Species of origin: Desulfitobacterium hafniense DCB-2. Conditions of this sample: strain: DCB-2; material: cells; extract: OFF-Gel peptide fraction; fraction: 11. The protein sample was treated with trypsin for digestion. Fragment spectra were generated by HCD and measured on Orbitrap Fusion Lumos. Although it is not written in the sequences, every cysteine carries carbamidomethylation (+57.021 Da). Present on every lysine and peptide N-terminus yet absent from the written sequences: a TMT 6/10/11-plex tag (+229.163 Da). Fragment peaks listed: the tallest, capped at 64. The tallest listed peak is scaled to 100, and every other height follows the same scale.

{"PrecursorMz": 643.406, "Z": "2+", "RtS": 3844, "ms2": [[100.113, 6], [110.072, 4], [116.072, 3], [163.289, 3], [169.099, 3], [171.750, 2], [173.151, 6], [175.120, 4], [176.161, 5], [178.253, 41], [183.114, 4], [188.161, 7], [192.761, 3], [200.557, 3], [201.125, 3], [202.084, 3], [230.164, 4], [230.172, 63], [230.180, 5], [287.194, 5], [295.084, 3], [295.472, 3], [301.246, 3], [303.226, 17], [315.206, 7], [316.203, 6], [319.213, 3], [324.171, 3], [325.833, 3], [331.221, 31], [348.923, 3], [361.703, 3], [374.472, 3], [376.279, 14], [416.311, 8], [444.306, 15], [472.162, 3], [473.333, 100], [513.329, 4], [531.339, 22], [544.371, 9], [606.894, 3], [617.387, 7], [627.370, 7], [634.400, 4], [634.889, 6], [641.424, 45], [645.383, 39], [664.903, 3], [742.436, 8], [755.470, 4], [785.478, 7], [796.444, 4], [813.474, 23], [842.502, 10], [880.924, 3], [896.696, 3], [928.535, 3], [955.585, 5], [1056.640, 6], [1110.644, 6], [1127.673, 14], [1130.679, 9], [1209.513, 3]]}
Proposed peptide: TLSNPAPK
Probability: 0.99
Modified residues: only the fixed ones
Molecular formula: C52[13C]8H102N12[15N]2O16
Calculated monoisotopic mass: 1284.7807 Da
Intensity explained: 71%
Bond coverage: 7 of 7
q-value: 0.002
Organism: Desulfitobacterium hafniense
Observed mass: 1284.797 Da
Labelled peaks: 473.333 = y2, 230.172 = tag ion, 641.424 = y4, 645.383 = b4, 331.221 = b1, 813.474 = b6, 531.339 = b3, 303.226 = a1, 444.306 = b2, 376.279 = y1, 842.502 = y6, 544.371 = y3, 742.436 = b5, 416.311 = a2, 785.478 = a6, 617.387 = a4, 627.370 = b4-H2O, 634.889 = parent-NH3(2+), 955.585 = y7, 513.329 = b3-H2O, 634.400 = parent-H2O(2+), 796.444 = b6-NH3, 755.470 = y5, 183.114 = internal-LS-H2O, 202.084 = internal-SN, 169.099 = internal-PA, 201.125 = internal-LS